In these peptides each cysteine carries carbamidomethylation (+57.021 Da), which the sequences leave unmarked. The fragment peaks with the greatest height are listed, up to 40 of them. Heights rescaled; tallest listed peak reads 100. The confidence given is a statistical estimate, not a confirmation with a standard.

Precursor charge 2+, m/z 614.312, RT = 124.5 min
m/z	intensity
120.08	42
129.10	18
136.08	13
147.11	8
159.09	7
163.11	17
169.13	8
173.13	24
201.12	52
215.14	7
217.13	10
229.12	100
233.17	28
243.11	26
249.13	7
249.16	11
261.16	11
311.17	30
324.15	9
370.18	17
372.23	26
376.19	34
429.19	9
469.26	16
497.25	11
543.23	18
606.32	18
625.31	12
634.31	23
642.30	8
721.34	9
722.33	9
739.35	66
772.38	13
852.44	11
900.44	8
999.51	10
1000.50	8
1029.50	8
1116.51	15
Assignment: VEFLPVNWHS (high)
Elemental formula: C59H82N14O15
Monoisotopic mass: 1226.6084 Da
Share of listed intensity explained: 67%
From protein: Triacylglycerol hydrolase DDHD2 (DDHD2, O94830)
Location: 265-274
Neutral mass: 1226.609 Da
Assignments: 120.08: imm F | 159.09: imm W | 201.12: a2 | 229.12: b2 | 233.17: int FL-CO | 243.11: y2 | 261.16: int FL | 311.17: int PVN | 370.18: y6++ | 376.19: b3 | 429.19: y3 | 497.25: int PVNW | 543.23: y4 | 634.31: int PVNWH | 642.30: y5 | 721.34: y6-H2O | 722.33: y6-NH3 | 739.35: y6 | 852.44: y7 | 999.51: y8

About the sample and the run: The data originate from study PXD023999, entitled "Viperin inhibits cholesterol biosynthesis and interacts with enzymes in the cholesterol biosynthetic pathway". The sample was prepared from Homo sapiens. Experimental condition: strain: HEK293T; material: cells; genotype: 3x-FLAG-viperin overexpression; treatment: anti-FLAG pull-down; extract: anti-FLAG immunoprecipitation. Digestion protease: trypsin. Spectra were recorded on Orbitrap Fusion using HCD fragmentation.